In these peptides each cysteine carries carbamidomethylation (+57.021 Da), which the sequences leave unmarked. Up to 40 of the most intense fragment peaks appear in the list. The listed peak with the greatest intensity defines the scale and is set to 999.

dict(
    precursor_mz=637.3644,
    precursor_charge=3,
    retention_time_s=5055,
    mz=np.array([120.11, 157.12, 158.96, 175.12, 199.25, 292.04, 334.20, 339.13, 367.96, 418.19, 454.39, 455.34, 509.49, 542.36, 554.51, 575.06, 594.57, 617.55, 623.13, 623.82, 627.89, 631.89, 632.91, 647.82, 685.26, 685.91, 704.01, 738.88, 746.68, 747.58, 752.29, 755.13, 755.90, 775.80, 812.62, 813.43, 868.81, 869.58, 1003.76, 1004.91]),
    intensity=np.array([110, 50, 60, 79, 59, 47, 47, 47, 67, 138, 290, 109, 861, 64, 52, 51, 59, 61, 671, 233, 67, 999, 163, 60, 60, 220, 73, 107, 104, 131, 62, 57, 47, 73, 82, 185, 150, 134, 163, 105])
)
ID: (+43.01)-LIDRPIRPLFVEGWR (confidence 75%)
Peak assignments: 120.11 = F immonium | 175.12 = y1 | 418.19 = y3 | 509.49 = y12+++ | 623.82 = b10-H2O++ | 775.80 = b13++ | 868.81 = b14++ or y14-H2O++ | 1003.76 = y8 | 1004.91 = y8 isotope

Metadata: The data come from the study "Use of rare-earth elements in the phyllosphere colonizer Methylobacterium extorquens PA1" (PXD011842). Source species: Methylorubrum extorquens PA1. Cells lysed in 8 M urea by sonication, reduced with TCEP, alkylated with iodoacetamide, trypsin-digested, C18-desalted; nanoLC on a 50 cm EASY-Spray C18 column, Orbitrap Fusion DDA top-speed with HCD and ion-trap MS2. Conditions of this sample: strain: PA1; material: bacterial cells. Proteolysis: trypsin. The peptide ions were fragmented by HCD; the mass spectrometer was Orbitrap Fusion. Expect fragment mass errors of up to 0.5 m/z.